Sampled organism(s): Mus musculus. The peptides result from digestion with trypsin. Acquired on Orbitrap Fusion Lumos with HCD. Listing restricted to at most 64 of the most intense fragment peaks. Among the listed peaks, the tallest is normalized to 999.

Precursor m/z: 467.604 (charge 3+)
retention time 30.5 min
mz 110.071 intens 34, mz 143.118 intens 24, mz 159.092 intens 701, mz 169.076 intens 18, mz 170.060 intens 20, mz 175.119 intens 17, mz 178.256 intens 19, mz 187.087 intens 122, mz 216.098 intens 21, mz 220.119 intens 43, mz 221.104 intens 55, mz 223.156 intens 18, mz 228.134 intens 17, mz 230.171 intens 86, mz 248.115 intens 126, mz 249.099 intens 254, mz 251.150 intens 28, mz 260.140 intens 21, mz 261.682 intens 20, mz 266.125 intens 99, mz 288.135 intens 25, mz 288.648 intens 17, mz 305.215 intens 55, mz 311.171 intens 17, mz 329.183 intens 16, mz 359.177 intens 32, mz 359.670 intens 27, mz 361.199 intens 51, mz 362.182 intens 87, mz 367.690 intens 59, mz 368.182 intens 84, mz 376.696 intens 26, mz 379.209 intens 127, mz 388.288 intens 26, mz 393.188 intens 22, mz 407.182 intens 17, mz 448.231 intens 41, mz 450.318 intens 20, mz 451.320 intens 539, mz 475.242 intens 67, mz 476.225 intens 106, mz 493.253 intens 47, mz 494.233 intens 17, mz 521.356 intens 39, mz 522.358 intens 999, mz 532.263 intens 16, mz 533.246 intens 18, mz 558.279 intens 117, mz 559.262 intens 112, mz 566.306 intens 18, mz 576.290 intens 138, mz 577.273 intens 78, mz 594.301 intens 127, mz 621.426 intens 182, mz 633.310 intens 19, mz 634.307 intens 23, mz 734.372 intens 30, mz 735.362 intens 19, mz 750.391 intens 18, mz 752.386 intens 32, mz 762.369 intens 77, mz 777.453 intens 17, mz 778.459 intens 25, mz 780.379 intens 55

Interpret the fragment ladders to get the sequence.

Precursor neutral mass is 1399.790 Da (m/z 467.604, charge state 3+).

y-ion series, C-terminus onward, starting at 19.018 (water plus a proton):
y1 451.320: +432.302 = K(+304.21)
y2 522.358: +71.038 = A
y3 621.426: +99.068 = V
Final y -> MH+: 779.37 = residues left unassigned

Starting from a proton (1.007), the b series reads from the N-terminus:
b2 266.125: +265.118 = a gap that could be H + Q
b3 379.209: +113.084 = L/I
b4 493.253: +114.044 = N
b5 594.301: +101.048 = T
b6 780.379: +186.078 = W
Spacing between the final b ion and MH+ minus water: 602.41 = residues left unassigned

Putting the steps together: (265.118 Da)LNTWVAK[TMTpro]. This is not a full sequence. L = Leu or Ile.

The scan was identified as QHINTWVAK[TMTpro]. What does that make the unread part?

The gap of 265.118 is QH, calculated 265.117.
The whole peptide comes to 1399.790 Da, against 1399.790 measured.

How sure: 99%
Assignments: imm. H at 110.071, imm. W at 159.092, int. NT at 216.098, int. HI-CO at 223.156, int. IN at 228.134, b2-H2O at 248.115, b2-NH3 at 249.099, int. HI at 251.150, int. TW-CO at 260.140, y2++ at 261.682, b2 at 266.125, int. TW at 288.135, b5-H2O++ at 288.648, tag ion at 305.215, int. INT-H2O at 311.171, int. INT at 329.183, b3-H2O at 361.199, b3-NH3 at 362.182, b3 at 379.209, y1 at 451.320, b4-H2O at 475.242, b4-NH3 at 476.225, b4 at 493.253, y2 at 522.358, a5 at 566.306, b5-H2O at 576.290, b5-NH3 at 577.273, b5 at 594.301, y3 at 621.426, a6 at 752.386, b6-H2O at 762.369, b6 at 780.379